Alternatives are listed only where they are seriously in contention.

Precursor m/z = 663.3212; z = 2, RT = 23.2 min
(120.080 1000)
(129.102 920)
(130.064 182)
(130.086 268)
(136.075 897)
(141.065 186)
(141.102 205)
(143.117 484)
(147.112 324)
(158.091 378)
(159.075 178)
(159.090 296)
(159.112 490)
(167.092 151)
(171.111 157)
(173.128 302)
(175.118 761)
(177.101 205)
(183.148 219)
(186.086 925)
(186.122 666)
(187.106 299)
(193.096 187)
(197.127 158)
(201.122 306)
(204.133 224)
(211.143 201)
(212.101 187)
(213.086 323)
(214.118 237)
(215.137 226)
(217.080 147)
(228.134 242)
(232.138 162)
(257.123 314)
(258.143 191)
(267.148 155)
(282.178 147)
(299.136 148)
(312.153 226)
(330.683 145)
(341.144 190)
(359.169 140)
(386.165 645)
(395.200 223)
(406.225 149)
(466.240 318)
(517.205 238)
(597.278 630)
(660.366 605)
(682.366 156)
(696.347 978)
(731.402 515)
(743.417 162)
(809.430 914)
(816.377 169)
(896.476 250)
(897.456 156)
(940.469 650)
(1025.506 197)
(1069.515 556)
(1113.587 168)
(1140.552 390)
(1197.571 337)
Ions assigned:
y_1 +R: 175.12
y_2 +G: 232.14
y_3 +Y: 395.20
y_4 +A: 466.24
y_5 +M: 597.28
y_6 +V: 696.35
y_7 +L: 809.43
y_8 +M: 940.47
y_9 +E: 1069.52
y_10 +A: 1140.55
y_11 +G: 1197.57
b_2 +[+57.0215]-AG: 186.09
b_3 +A: 257.12
b_4 +E: 386.17
b_5 +M: 517.21
a_2: 158.09
immonium Y: 136.08
Proposed peptide: [+57.0215]-AGAEMLVMAYGR (90%)
Modifications: carbamidomethylation on the N-terminus
Monoisotopic mass: 1324.6268 Da
Explained intensity: 42%
Bonds covered: 11 of 11
Neutral mass: 1324.628 Da

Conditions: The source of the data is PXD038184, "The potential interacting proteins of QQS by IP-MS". Sample species: Arabidopsis thaliana. Protein cleavage by trypsin. Setup: LTQ, HCD.